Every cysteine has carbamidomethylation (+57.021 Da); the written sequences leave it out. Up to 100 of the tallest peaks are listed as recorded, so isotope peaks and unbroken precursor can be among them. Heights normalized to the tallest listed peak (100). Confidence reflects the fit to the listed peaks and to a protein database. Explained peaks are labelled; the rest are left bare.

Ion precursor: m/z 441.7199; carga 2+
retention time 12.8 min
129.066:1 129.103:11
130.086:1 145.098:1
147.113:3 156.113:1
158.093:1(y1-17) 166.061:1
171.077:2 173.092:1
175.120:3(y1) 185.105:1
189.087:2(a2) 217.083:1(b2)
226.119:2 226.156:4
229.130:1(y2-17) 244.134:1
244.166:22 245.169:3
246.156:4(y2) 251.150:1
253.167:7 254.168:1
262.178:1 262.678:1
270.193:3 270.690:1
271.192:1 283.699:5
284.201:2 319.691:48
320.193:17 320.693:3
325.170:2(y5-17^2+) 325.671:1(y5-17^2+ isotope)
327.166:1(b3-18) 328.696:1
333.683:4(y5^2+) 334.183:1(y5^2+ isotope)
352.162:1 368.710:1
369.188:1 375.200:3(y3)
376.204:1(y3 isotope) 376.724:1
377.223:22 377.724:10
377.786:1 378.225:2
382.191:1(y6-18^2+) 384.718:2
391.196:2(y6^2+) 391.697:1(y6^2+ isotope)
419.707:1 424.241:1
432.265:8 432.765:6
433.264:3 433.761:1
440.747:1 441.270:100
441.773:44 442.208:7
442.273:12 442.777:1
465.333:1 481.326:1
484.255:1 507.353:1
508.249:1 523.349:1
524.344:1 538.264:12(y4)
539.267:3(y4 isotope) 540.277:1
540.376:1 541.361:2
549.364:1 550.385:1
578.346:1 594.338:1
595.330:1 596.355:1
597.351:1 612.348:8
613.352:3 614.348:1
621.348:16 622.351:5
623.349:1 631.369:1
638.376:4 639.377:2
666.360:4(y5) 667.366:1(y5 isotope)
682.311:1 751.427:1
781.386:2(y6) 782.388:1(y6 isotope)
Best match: TDKYEAR
Probability correct: 99%
Modified residues: none | Theoretical neutral mass: 881.4243 Da | Precursor mass error: +1.1 ppm | Intensity explained: 11% | Bonds covered: 6 of 6 | Taxon: Dicentrarchus labrax | Neutral mass: 881.425 Da

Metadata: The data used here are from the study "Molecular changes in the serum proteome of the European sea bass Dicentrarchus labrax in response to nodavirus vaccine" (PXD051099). Sample organism: Dicentrarchus labrax. Sample conditions: material: blood serum. Protein cleavage by trypsin. Acquisition was done on Orbitrap Exploris 480.